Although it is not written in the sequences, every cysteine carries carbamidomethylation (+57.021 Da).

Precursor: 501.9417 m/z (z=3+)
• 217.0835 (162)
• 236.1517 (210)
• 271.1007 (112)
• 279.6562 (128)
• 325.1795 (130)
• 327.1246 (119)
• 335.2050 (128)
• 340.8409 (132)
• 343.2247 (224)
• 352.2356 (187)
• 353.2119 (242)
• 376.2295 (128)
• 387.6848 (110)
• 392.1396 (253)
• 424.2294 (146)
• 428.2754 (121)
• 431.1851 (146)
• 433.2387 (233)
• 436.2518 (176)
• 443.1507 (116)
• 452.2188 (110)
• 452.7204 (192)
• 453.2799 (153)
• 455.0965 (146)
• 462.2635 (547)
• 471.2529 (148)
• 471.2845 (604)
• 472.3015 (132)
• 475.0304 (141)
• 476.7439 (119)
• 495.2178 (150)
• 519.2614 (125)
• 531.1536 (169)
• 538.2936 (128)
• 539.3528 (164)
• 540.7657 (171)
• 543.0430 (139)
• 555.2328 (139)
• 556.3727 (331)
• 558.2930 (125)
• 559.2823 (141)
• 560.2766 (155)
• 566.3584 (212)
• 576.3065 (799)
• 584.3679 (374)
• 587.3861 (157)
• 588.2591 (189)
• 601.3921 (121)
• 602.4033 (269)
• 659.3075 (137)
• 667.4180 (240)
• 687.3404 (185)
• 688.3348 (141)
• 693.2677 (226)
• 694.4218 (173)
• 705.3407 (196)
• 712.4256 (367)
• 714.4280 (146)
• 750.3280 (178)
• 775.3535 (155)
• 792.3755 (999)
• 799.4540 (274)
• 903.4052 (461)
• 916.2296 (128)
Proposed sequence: KLQTLQSENSSLR 99%
Mods: none | Molecular formula: C62H110N20O23 | Bond coverage: 6 of 12 | From protein: ARF GTPase-activating protein GIT2 (Git2, Q66H91) | Precursor neutral mass: 1502.803 Da | Stretches of unproven order: K1-T4, S10-R13
Peak annotations:
792.3755: y7
576.3065: y5
471.2845: b4
462.2635: y4
903.4052: y8-NH3
584.3679: b5
712.4256: b6
556.3727: a5
799.4540: b7
353.2119: b3-NH3
566.3584: b5-H2O
236.1517: b4++
705.3407: y6
352.2356: b3-H2O
687.3404: y6-H2O
694.4218: b6-H2O
775.3535: y7-NH3
453.2799: b4-H2O
471.2529: int. QTLQ
559.2823: y5-NH3
279.6562: y5-H2O++
558.2930: y5-H2O
387.6848: y7-H2O++

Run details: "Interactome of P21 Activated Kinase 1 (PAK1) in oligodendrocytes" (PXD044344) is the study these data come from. The sample was sourced from Rattus norvegicus. Sample conditions: material: primary oligodendrocyte culture cells; treatment: anti-PAK1 immunoprecipitation; time: 4 days in vitro; extract: PAK1 immunoprecipitate, in-gel trypsin digest. Protein digestion was performed with trypsin. Data acquired on timsTOF Pro.